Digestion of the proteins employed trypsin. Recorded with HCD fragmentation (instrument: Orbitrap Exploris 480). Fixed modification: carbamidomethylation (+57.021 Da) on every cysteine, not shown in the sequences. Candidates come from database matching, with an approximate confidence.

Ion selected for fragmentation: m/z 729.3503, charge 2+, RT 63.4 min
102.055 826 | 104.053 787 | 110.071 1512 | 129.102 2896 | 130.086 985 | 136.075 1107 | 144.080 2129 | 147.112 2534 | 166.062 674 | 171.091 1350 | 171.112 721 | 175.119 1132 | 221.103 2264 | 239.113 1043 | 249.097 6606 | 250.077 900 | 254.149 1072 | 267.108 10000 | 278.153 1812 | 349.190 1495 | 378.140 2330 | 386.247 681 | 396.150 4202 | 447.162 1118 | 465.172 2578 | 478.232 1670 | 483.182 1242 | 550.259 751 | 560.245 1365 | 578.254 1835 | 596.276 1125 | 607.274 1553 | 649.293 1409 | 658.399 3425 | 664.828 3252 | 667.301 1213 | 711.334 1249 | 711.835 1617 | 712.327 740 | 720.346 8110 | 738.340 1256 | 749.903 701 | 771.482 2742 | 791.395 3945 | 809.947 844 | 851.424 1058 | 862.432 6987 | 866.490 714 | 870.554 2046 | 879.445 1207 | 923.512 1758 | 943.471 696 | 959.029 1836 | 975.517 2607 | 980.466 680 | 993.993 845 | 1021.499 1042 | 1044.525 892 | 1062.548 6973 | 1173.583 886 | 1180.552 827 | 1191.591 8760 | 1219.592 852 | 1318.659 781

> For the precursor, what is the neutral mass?
With 1.00728 as the proton mass, (m/z − 1.00728) × 2 = 1456.686 Da.

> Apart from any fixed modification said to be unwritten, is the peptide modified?
No, none to report.

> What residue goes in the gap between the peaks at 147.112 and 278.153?
Observed difference: 131.041. Matching residue: methionine (M). Residue mass: 131.040.

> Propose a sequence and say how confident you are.
EHESLAALEEAMK - 99%

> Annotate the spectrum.
147.11 -> y1 +K, 278.15 -> y2 +M, 349.19 -> y3 +A, 478.23 -> y4 +E, 607.27 -> y5 +E, 791.40 -> y7 +AL, 862.43 -> y8 +A, 975.52 -> y9 +L, 1062.55 -> y10 +S, 1191.59 -> y11 +E, 664.83 -> y12^2 +H, 267.11 -> b2 +EH, 396.15 -> b3 +E, 483.18 -> b4 +S, 667.30 -> b6 +LA, 738.34 -> b7 +A, 851.42 -> b8 +L, 980.47 -> b9 +E, 1180.55 -> b11 +EA, 129.10 -> y1-18, 130.09 -> y1-17, 1173.58 -> y11-18, 249.10 -> b2-18, 378.14 -> b3-18, 465.17 -> b4-18, 578.25 -> b5-18, 649.29 -> b6-18, 102.06 -> a1, 239.11 -> a2, 104.05 -> imm(M), 110.07 -> imm(H)
Another precursor seems to contribute: ASLANLNEKDYVVIGQGIKR (3+), giving 175.12 -> y1, 658.40 -> y6, 771.48 -> y7, 870.55 -> y8, 1219.59 -> b11, 1318.66 -> b12